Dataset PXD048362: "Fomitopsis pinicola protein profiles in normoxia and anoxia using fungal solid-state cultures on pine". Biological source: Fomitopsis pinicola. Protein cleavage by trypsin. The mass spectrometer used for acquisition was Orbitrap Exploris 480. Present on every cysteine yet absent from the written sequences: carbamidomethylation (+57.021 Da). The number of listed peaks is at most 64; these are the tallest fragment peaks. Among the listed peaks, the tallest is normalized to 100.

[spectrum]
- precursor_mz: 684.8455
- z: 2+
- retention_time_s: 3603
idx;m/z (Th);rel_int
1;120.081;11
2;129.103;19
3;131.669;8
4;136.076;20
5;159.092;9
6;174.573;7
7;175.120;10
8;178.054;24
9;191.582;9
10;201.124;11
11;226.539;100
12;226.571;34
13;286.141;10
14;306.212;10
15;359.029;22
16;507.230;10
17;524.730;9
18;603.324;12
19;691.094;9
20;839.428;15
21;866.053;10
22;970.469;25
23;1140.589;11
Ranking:
1. EVGLMTEYVATR: 90%
Chemical formula: C59H97N15O20S
Precursor error: +0.7 ppm
Explained intensity: 23%
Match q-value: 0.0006
Precursor neutral mass: 1367.676 Da
Residues whose order the peaks leave open: E1-G3, T6-T11
Peak identities: y8 (970.469), imm(Y) (136.076), y7 (839.428), a2 (201.124), y1 (175.120), b3 (286.141)